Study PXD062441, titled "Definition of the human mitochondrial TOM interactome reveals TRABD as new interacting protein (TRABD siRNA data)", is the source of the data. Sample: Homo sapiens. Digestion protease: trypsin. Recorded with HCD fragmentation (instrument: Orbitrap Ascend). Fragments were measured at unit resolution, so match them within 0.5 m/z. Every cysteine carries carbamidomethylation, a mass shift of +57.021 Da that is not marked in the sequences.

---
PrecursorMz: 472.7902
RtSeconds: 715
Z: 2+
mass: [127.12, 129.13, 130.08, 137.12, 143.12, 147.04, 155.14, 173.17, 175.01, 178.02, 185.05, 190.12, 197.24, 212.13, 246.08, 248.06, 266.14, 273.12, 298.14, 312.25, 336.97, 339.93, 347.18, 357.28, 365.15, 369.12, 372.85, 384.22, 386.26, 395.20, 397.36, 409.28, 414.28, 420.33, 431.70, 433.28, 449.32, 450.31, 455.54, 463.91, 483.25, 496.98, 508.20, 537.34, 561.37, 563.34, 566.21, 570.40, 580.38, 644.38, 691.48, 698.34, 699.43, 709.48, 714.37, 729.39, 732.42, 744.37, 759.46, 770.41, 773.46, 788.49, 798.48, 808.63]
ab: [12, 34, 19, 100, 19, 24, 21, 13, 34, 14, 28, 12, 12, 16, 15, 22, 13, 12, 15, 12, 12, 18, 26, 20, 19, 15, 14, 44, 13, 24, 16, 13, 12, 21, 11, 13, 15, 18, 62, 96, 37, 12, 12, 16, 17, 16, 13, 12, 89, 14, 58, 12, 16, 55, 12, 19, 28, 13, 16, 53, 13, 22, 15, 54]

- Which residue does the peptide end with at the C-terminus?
  It is lysine (K).

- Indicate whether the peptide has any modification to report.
  Yes. Present: a heavy SILAC label on K1 and a heavy SILAC label on K8.

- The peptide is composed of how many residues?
  Its length is 8 residues.

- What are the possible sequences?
  K[Label:13C(6)15N(2)]VEPVTQK[Label:13C(6)15N(2)] - 0.99

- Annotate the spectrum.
  - 137.12: y(1)-H2O
- 155.14: y(1)
- 266.14: y(2)-NH3
- 347.18: b(3)-H2O
- 365.15: b(3)
- 384.22: y(3)
- 463.91: precursor-H2O++
- 483.25: y(4)
- 561.37: b(5)
- 580.38: y(5)
- 644.38: b(6)-H2O
- 709.48: y(6)
- 773.46: b(7)-NH3
- 808.63: y(7)

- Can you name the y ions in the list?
  y1, y3, y4, y5, y6 and y7.